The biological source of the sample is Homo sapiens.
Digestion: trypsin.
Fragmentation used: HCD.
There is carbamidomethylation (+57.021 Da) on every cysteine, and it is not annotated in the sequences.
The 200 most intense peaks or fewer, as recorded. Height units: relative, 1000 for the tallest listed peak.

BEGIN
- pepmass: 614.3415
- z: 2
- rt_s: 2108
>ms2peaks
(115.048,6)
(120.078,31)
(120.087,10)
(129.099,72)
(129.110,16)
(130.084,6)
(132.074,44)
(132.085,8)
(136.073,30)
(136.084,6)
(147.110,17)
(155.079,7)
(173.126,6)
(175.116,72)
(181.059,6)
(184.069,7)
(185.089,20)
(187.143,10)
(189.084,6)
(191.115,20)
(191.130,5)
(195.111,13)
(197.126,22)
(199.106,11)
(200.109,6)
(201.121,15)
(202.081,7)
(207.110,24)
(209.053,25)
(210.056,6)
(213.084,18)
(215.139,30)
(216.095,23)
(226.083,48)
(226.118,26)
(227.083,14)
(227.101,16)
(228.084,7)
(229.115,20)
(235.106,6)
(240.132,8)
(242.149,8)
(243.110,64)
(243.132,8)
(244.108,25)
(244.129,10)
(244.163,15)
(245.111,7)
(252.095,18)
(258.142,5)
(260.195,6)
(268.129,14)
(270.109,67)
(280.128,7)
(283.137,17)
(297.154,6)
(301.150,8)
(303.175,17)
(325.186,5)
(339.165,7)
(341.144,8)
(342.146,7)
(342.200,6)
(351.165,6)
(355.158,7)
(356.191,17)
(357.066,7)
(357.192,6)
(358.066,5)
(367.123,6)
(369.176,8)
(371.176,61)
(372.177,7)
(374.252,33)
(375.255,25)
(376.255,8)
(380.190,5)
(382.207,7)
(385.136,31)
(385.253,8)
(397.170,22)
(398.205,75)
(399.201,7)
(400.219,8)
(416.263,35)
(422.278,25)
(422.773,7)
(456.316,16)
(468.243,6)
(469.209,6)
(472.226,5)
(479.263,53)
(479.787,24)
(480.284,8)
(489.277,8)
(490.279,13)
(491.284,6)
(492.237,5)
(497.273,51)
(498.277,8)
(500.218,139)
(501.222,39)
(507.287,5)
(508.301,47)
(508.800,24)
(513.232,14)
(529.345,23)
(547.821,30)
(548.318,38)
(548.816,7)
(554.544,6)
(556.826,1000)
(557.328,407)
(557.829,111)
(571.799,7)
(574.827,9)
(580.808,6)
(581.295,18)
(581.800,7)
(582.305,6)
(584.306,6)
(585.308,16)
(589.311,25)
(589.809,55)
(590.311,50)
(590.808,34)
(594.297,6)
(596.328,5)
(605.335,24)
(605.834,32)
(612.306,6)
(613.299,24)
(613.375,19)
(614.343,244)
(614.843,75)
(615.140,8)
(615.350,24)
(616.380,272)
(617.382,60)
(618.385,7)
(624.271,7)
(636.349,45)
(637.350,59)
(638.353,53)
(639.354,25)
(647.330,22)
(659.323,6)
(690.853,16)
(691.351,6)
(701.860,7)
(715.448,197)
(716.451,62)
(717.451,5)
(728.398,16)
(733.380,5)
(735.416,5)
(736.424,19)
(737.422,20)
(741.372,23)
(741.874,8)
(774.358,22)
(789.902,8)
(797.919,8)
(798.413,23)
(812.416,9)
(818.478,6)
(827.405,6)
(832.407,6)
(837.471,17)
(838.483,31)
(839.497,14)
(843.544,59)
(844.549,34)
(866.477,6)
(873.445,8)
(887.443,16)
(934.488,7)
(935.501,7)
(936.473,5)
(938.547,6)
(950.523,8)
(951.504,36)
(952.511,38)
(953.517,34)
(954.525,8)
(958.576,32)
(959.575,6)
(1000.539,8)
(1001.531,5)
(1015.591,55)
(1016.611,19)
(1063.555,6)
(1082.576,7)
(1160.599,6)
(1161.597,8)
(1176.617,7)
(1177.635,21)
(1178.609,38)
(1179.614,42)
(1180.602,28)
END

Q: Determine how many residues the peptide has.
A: Number of residues: 11.

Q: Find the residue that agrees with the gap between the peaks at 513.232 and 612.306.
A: The interval measures 99.074 and matches valine (V), residue mass 99.068.

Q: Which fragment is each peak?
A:
556.826,y10^2
557.328,y10^2 isotope
616.380,y5
614.343,precursor^2
715.448,y6
557.829,y10^2 2nd isotope
398.205,b8-NH3^2
614.843,precursor^2 isotope
175.116,y1
270.109,b3
716.451,y6 isotope
617.382,y5 isotope
843.544,y7
1015.591,y9
497.273,internal PGDKV
508.301,y9^2
548.318,y10-NH3^2
416.263,y3
844.549,y7 isotope
605.834,precursor-NH3^2
958.576,y8
385.136,b4
547.821,y10-H2O^2
422.278,y7^2
615.350,precursor^2 2nd isotope
508.800,y9^2 isotope
479.787,y8^2
605.335,precursor-H2O^2
529.345,y4
185.089,a2
252.095,b3-H2O
213.084,b2
303.175,y2
513.232,b5
244.129,internal DK
812.416,b8
301.150,internal GDK
242.149,internal LQ
480.284,y8^2 isotope
400.219,internal GDKV
498.277,internal PGDKV isotope
548.816,y10-NH3^2 isotope
618.385,y5 2nd isotope
584.306,a6
959.575,y8 isotope
612.306,b6
594.297,b6-H2O
367.123,b4-H2O
717.451,y6 2nd isotope

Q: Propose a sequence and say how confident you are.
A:
1) DPGDKVSILQR (prob. 99%)

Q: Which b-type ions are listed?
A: b2, b3, b4, b5, b6 and b8.

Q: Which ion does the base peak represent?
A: The peak at m/z 556.826 is assigned to y10^2, which represents the last 10 residues (PGDKVSILQR), charge 2+.

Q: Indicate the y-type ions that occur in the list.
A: y1, y2, y3, y4, y5, y6, y7, y8, y9 and y10.